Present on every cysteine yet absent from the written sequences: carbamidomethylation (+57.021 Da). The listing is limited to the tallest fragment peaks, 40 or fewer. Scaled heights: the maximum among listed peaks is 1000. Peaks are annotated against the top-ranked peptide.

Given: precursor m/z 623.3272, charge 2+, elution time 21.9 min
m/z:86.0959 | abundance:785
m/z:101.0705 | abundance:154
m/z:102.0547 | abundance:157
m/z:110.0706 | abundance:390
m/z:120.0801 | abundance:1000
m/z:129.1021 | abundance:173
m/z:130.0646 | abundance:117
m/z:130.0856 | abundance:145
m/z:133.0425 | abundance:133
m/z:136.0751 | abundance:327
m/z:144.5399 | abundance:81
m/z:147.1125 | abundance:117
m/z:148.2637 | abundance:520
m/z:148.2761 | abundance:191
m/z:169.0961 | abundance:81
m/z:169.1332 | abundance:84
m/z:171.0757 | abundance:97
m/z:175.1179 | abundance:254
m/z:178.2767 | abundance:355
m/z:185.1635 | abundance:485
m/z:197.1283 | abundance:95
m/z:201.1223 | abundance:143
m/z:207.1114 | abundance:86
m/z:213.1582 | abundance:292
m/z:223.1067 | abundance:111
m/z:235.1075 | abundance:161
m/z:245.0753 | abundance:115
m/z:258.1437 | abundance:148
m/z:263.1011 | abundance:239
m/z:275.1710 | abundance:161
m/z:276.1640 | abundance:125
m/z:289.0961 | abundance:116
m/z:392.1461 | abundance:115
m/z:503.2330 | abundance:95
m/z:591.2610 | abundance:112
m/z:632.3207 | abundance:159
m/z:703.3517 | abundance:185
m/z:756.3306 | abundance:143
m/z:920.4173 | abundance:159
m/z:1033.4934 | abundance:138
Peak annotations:
y1: 147.1125
y2: 275.1710
y5: 632.3207
y6: 703.3517
y8: 920.4173
y9: 1033.4934
b2: 213.1582
y1-H2O: 129.1021
y1-NH3: 130.0856
y2-NH3: 258.1437
a2: 185.1635
int. GCA: 289.0961
immonium L/I: 86.0959
immonium Q: 101.0705
immonium E: 102.0547
immonium C(cam): 133.0425
Sequences that fit: {"IVIGCALEDQK": "99%"}
Mass error: -2.9 ppm | Share of listed intensity explained: 41% | Protein's organism: Homo sapiens | Stretches of unproven order: I1-V2, G4-C5, L7-D9

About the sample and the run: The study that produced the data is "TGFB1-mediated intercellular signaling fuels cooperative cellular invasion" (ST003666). Species: Homo sapiens. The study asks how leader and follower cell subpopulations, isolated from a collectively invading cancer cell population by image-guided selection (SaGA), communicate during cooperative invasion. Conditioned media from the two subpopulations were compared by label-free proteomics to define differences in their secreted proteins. Recorded for this sample: material: conditioned medium; strain: leader subpopulation. The proteins were cleaved with trypsin. Instrument: Thermo Orbitrap Fusion Lumos Tribrid, HCD.